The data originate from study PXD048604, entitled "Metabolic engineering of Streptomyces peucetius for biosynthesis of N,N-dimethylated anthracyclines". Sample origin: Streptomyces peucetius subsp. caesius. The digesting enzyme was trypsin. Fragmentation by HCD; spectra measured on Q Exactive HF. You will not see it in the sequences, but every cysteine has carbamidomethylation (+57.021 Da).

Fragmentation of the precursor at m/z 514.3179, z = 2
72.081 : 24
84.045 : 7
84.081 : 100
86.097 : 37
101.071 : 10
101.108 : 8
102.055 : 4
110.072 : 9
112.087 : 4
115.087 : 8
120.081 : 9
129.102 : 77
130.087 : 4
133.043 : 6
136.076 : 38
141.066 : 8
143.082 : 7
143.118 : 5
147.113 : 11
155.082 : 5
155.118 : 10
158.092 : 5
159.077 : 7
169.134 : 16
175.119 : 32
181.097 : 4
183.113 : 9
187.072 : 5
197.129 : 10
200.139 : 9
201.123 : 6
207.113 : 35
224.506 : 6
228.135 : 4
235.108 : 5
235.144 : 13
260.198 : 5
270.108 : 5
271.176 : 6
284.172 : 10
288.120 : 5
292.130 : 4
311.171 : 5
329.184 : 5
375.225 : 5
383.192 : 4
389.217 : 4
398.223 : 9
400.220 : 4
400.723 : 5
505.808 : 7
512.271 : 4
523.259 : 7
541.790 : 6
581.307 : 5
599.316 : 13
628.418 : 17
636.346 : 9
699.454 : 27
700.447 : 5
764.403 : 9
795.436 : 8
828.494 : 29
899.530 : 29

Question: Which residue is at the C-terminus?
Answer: That is arginine (R).

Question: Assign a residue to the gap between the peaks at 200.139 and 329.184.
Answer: Here the gap is 129.045, a match for glutamate (E) with its residue mass of 129.043.

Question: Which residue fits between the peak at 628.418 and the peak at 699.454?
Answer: That is a gap of 71.036, so it matches alanine (A) (residue mass 71.037).

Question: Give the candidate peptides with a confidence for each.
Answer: KAEAIGAVLR (confidence 0.99)

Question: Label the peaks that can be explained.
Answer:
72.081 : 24 immonium V
84.045 : 7 immonium E-18
84.081 : 100 immonium K-17
86.097 : 37 immonium L/I
101.071 : 10 ?
101.108 : 8 a1
102.055 : 4 immonium E
110.072 : 9 ?
112.087 : 4 immonium R-17
115.087 : 8 ?
120.081 : 9 ?
129.102 : 77 ?
130.087 : 4 ?
133.043 : 6 ?
136.076 : 38 ?
141.066 : 8 ?
143.082 : 7 ?
143.118 : 5 ?
147.113 : 11 ?
155.082 : 5 ?
155.118 : 10 ?
158.092 : 5 y1-17
159.077 : 7 ?
169.134 : 16 ?
175.119 : 32 y1
181.097 : 4 ?
183.113 : 9 b2-17
187.072 : 5 ?
197.129 : 10 ?
200.139 : 9 b2
201.123 : 6 ?
207.113 : 35 ?
224.506 : 6 ?
228.135 : 4 internal GAV
235.108 : 5 ?
235.144 : 13 ?
260.198 : 5 ?
270.108 : 5 ?
271.176 : 6 y2-17
284.172 : 10 ?
288.120 : 5 ?
292.130 : 4 ?
311.171 : 5 b3-18
329.184 : 5 b3
375.225 : 5 ?
383.192 : 4 b4-17
389.217 : 4 ?
398.223 : 9 ?
400.220 : 4 b4
400.723 : 5 ?
505.808 : 7 precursor-17^2+
512.271 : 4 ?
523.259 : 7 ?
541.790 : 6 ?
581.307 : 5 ?
599.316 : 13 ?
628.418 : 17 y6
636.346 : 9 ?
699.454 : 27 y7
700.447 : 5 ?
764.403 : 9 ?
795.436 : 8 ?
828.494 : 29 y8
899.530 : 29 y9